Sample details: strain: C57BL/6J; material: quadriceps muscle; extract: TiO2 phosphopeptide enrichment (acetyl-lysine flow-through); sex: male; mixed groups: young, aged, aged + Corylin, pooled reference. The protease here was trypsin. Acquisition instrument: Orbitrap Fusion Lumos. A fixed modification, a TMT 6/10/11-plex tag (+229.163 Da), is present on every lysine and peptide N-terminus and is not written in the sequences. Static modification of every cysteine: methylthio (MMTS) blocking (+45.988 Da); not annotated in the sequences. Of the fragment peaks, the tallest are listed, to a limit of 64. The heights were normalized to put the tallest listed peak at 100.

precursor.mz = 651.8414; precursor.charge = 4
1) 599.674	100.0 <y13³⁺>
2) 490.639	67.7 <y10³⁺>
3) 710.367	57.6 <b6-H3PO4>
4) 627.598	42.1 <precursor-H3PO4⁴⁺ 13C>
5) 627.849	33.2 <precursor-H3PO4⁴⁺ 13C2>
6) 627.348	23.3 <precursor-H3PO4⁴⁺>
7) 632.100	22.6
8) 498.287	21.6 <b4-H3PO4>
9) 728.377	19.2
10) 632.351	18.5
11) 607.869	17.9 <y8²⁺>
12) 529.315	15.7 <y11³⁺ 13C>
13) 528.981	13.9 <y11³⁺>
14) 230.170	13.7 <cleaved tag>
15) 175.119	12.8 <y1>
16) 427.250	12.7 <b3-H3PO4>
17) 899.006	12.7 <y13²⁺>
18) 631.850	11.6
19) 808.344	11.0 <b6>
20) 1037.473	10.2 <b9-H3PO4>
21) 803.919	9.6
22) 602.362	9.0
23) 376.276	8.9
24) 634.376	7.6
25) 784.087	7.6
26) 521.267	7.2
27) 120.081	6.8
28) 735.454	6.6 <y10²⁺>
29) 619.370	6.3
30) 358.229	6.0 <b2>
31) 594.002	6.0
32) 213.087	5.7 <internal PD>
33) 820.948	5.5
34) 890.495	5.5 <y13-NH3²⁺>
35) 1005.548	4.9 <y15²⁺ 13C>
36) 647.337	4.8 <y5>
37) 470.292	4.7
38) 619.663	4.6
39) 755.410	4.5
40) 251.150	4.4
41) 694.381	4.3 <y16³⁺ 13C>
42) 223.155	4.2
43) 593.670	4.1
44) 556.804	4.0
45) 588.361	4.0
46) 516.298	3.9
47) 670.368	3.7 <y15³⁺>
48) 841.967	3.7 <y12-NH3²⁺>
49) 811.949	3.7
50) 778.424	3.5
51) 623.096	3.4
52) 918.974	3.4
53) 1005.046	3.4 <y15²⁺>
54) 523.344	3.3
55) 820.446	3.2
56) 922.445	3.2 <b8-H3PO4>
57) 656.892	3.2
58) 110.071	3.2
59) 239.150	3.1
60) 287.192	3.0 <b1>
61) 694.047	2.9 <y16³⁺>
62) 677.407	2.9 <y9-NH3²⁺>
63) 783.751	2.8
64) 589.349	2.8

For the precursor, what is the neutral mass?
2603.336 Da [(m/z − 1.00728) × 4].

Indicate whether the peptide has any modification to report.
Yes, the peptide bears phosphorylation on S3.

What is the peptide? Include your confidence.
GAS[Phospho]APDPDDVRPLKPCLLR
Confidence: 99%